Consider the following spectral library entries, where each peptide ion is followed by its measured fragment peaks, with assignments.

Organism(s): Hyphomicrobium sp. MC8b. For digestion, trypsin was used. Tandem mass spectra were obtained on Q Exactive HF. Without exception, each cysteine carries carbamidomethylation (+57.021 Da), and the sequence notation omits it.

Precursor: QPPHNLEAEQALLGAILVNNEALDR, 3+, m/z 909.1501
197.13 5
199.18 4 int. LL-CO
201.09 12 int. EA
201.12 7
211.14 7
227.10 9
227.17 5 int. LL
240.10 8 int. EQ-H2O
242.15 12 int. LGA
258.11 8 int. EQ
290.15 7 y2
303.11 8
329.14 10 int. AEQ
367.20 4
413.17 11
435.71 4 b8-NH3²⁺
474.27 20 y4
488.26 8
499.74 9 b9-H2O²⁺
500.23 11 b9-NH3²⁺
506.27 100
508.74 14 b9²⁺
544.26 24
555.26 21
557.25 5 b5-NH3
563.77 30 b10-H2O²⁺
564.76 4
572.77 18 b10²⁺
599.28 26 b11-H2O²⁺
599.78 43 b11-NH3²⁺
600.80 14
604.28 9
608.29 26 b11²⁺
621.30 8
655.82 9 b12-H2O²⁺
656.33 10 b12-NH3²⁺
658.81 18
664.83 11 b12²⁺
670.33 13 b6-NH3
717.35 13 y6
799.38 24 b7-NH3
814.37 12 y7-NH3
831.40 47 y7
870.41 25 b8-NH3
877.41 8
880.38 16
886.42 12
888.44 12
892.94 4
899.43 5
913.44 5 y8-NH3
930.46 79 y8
992.48 11
993.48 17
998.48 8 b9-H2O
999.46 19 b9-NH3
1004.48 13
1016.47 17 b9
1026.52 10 y9-NH3
1032.56 8
1043.55 75 y9
1045.53 4
1082.49 9
1087.51 15
1088.53 7
1099.53 11
1127.52 18 b10-NH3
1134.53 4
1138.56 9
1144.55 7 b10
1154.64 4
1155.65 13
1156.63 47 y10
1169.57 5
1184.57 7
1186.56 4
1197.56 8 b11-H2O
1198.55 25 b11-NH3
1200.58 5
1201.60 7
1211.53 9
1215.58 13 b11
1219.56 24
1227.68 21 y11
1228.65 9
1248.56 10
1266.57 20
1284.69 66 y12
1297.64 18
1310.62 18
1311.62 19 b12-NH3
1316.62 16
1326.55 7
1397.53 8
1397.76 15 y13
1398.56 6
1398.74 9
1410.71 4
1414.67 9
1510.68 4
P(correct): 99%

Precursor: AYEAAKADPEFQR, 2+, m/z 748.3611
110.07 14
129.10 23
136.08 17 Y immonium
175.12 11 y1
200.14 4 int. AK
207.11 33 a2
213.75 6
235.11 27 b2
364.15 15 b3
435.19 6 b4
450.24 4 y3
659.32 5 y5-NH3
676.34 100 y5
791.37 6 y6
862.40 17 y7
990.49 14 y8
1061.53 13 y9
1132.56 5 y10
P(correct): 99%